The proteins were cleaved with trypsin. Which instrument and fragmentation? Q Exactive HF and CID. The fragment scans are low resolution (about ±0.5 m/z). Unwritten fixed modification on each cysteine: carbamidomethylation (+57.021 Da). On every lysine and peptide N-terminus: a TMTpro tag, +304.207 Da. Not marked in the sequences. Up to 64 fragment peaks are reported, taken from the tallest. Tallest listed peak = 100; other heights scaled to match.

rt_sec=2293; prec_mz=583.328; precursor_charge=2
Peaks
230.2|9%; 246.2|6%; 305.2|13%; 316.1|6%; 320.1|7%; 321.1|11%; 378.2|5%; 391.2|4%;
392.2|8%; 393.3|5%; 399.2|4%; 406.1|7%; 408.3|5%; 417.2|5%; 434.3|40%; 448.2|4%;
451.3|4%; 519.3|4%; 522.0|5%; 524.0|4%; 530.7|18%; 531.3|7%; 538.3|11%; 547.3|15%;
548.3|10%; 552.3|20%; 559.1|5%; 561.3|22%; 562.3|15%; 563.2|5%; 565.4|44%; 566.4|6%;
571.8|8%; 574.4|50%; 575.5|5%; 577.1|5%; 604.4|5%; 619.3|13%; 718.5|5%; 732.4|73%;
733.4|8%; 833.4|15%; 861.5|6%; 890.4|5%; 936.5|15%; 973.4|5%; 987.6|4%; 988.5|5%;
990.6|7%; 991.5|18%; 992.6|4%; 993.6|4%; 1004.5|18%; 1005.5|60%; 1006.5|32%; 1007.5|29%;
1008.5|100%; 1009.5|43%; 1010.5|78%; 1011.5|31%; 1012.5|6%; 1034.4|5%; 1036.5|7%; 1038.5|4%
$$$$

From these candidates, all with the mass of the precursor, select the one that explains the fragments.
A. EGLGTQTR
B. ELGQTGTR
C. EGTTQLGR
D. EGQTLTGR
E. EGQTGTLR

(B)
Matched b and y fragment ions: 6 for A, 9 for B, 4 for C, 6 for D and 5 for E.

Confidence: 0.99
Marked peaks: y_3-17 316.1, y_4-17 417.2, y_4 or b_1 434.3, a_2 519.3, b_2 547.3, y_5 562.3, y_5 isotope 563.2, p-18^2 574.4, b_3 604.4, y_6 619.3, y_7 732.4, y_7 isotope 733.4, b_5 833.4, b_6 890.4, b_7-18 973.4, b_7 991.5, b_7 isotope 992.6